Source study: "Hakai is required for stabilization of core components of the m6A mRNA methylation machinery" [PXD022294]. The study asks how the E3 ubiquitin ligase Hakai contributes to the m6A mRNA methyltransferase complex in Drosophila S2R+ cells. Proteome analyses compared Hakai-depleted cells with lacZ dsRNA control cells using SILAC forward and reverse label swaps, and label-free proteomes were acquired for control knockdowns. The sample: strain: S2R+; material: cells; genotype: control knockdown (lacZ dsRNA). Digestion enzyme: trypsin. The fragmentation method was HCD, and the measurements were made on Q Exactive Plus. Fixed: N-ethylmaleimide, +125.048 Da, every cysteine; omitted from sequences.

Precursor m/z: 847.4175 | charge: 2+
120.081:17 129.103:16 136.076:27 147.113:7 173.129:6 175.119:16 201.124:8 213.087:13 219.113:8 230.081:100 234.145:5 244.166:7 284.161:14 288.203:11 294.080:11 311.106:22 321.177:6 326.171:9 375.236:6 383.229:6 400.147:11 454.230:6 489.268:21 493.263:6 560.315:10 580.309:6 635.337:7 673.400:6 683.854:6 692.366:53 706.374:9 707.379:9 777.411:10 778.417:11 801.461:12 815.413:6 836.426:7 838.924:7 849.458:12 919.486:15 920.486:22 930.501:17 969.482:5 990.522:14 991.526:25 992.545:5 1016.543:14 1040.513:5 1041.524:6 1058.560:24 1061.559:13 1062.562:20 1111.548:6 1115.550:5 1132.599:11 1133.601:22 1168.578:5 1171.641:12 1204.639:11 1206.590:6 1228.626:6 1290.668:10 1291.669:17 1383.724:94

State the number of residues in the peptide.
The peptide has 14 residues.

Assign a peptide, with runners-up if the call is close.
YM(ox)PDIQEQLANSLR
Confidence in the match: 0.99

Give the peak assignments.
175.119 → y1 +R
288.203 → y2 +L
375.236 → y3 +S
560.315 → y5 +AN
673.400 → y6 +L
801.461 → y7 +Q
930.501 → y8 +E
1058.560 → y9 +Q
1171.641 → y10 +I
1383.724 → y12 +PD
692.366 → y12(2+)
311.106 → b2 +YM(ox)
1041.524 → y9-NH3
683.854 → y12-NH3(2+)
815.413 → precursor-CH4SO(2+)
326.171 → int. PDI
454.230 → int. PDIQ
136.076 → imm. Y
Apparently also in the isolation window: LSTVSAAAAAAAAAATASSK (2+, m/z 845.95): y1 147.113, b2 201.124, y2 234.145, y3 321.177, y5 493.263, y7 635.337, y8 706.374, y9 777.411, y11 919.486, y12 990.522, y13 1061.559, y14 1132.599, y16 1290.668